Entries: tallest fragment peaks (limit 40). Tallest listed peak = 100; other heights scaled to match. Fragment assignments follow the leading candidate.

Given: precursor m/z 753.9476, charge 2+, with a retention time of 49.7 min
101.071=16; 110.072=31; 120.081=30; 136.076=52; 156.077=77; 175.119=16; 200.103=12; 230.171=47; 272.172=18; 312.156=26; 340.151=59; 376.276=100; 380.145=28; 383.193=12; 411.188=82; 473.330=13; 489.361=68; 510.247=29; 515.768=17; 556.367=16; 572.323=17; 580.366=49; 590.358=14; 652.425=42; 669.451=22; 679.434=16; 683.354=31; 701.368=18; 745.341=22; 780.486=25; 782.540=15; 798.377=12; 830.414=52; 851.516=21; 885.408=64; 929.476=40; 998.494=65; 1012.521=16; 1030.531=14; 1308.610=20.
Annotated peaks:
- 156.077: y(1) +H
- 556.367: b(4)
- 669.451: b(5) +I
- 782.540: b(6) +L
- 101.071: imm(Q)
- 110.072: imm(H)
- 230.171: tag ion
Best hit: (+229.16)-LAAAILGGVDQIH (low, 55%)

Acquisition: Sample species: Rattus norvegicus. Sample details: material: adenohypophysis; multiplexed conditions: negative control and GnRH (gonadorelin) treated. Protein digestion was performed with trypsin. Note that the data were acquired on Q Exactive HF with HCD fragmentation.